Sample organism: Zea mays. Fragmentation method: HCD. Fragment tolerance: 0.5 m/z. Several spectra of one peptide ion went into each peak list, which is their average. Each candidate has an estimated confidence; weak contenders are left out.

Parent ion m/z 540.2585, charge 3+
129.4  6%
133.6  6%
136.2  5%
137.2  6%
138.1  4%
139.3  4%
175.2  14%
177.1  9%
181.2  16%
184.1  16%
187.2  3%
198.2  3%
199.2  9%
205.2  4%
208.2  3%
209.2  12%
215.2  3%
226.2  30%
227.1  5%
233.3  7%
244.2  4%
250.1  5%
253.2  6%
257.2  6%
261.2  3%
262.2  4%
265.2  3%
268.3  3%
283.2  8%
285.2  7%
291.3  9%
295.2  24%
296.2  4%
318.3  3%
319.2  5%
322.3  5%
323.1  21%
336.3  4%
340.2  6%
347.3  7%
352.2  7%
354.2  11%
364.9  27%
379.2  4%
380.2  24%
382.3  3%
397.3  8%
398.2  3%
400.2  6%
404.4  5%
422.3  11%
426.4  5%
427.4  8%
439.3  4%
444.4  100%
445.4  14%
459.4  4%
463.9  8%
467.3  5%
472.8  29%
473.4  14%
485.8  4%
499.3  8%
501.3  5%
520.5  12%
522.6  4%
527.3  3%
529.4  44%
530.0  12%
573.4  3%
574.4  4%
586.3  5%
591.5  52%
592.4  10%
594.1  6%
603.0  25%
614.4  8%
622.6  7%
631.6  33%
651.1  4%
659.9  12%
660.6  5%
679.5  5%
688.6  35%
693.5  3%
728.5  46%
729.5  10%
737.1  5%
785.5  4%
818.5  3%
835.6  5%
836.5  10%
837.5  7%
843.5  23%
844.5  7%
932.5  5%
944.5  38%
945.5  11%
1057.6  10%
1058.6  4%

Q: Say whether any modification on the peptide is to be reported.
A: None to report.

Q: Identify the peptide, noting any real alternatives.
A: {"ENGGGFLTDHFPTAR": 0.99}

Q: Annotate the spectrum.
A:
  175.2 y1
  347.3 y3
  444.4 y4
  591.5 y5
  728.5 y6
  364.9 y6++
  843.5 y7
  422.3 y7++
  944.5 y8
  472.8 y8++
  1057.6 y9
  529.4 y9++
  603.0 y10++
  631.6 y11++
  659.9 y12++
  688.6 y13++
  244.2 b2
  574.4 y5-NH3
  520.5 y9-H2O++
  226.2 b2-H2O
  283.2 b3-H2O
  340.2 b4-H2O
  397.3 b5-H2O
  445.4 y4 isotope
  592.4 y5 isotope
  729.5 y6 isotope
  844.5 y7 isotope
  945.5 y8 isotope
  1058.6 y9 isotope

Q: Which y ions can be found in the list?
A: y1, y3, y4, y5, y6, y7, y8, y9, y10, y11, y12 and y13.

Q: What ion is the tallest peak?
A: m/z: 444.4 | Ion: y4 | Description: the last 4 residues (PTAR), charge 1+